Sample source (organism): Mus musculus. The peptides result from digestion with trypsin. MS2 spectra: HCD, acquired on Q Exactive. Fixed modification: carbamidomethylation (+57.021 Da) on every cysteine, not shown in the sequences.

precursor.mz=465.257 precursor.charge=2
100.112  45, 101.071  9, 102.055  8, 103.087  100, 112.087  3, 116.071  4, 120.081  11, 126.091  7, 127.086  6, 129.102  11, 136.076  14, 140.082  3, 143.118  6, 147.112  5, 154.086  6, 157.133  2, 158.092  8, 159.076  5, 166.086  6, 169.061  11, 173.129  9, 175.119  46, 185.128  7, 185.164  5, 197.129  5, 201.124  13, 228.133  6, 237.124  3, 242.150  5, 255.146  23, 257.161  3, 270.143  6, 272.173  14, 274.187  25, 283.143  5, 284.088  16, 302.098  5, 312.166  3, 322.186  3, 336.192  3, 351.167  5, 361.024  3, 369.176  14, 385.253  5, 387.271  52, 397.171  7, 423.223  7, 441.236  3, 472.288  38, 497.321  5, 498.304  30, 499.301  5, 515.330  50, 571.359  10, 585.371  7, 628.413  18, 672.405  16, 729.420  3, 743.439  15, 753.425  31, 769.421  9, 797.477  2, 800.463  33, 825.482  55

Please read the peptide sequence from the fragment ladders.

The 2+ precursor at m/z 465.257 corresponds to a neutral mass of 928.499 Da.

For the y series, read from the C-terminus and start from water plus a proton (19.018):
y1 175.119: +156.101 = R
y2 274.187: +99.068 = V
y3 387.271: +113.084 = L/I
y4 515.330: +128.059 = Q
y5 628.413: +113.083 = L/I
y6 743.439: +115.026 = D
y7 800.463: +57.024 = G
MH+ - last y ion: 129.04 = E

The peptide EGDLQLVR is the match, with a theoretical mass of 928.498 Da. The steps do not tell L from I, so the letters chosen there are not shown by the ladders.

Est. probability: 99%
Fragment annotation: 387.271 [y3]; 515.330 [y4]; 175.119 [y1]; 800.463 [y7]; 498.304 [y4-NH3]; 274.187 [y2]; 628.413 [y5]; 284.088 [b3-H2O]; 743.439 [y6]; 169.061 [b2-H2O]; 101.071 [immonium Q]; 102.055 [a1]; 158.092 [y1-NH3]; 397.171 [b4-H2O]; 497.321 [y4-H2O]; 302.098 [b3]; 159.076 [a2]; 112.087 [immonium R-NH3]; 257.161 [y2-NH3]